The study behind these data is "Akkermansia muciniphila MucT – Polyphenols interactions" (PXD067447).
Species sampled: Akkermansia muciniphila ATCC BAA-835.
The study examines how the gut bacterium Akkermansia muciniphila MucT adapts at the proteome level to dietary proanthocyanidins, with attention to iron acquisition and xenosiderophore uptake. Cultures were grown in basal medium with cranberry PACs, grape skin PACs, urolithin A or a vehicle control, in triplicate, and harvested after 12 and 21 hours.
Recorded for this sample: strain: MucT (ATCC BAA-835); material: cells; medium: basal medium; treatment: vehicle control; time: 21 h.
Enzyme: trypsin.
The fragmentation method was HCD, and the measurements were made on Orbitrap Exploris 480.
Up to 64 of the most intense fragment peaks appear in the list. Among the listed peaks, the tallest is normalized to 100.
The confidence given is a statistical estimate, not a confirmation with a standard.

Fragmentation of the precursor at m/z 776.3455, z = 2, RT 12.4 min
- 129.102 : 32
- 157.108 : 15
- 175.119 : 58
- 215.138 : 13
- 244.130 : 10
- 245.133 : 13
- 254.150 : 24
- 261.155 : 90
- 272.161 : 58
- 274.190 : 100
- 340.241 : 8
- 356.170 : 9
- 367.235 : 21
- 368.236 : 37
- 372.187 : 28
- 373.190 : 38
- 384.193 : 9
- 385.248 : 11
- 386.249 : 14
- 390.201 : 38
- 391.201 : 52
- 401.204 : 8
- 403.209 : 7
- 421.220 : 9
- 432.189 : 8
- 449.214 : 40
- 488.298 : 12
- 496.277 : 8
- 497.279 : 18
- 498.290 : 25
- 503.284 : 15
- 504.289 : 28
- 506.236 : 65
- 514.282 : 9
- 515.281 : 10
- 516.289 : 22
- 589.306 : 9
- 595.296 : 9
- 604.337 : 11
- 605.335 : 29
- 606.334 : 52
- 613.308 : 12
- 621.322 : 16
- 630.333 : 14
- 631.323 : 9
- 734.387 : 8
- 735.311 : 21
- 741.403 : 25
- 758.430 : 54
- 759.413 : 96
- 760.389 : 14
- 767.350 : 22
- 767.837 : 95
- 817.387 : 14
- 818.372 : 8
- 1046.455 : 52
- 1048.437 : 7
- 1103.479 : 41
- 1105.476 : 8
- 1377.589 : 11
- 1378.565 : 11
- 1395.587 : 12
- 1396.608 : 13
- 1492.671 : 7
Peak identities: 175.119 = y1; 506.236 = y4; 735.311 = y7; 1103.479 = y11; 1395.587 = y13; 449.214 = b3; 817.387 = b7; 1046.455 = b10; 1377.589 = b13; 157.108 = y1-18; 1378.565 = y13-17; 432.189 = b3-17; 421.220 = a3; 767.350 = p-18(2+); 767.837 = p-17(2+)
Likeliest peptide: RYEPAAEGGDVCER (90%)
PTMs: none; Molecular formula: C63H98N20O24S; Calculated monoisotopic mass: 1550.6784 Da; Cleavages seen: 5 of 13; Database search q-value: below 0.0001; Protein match: Isoleucine--tRNA ligase (ileS, B2UM84)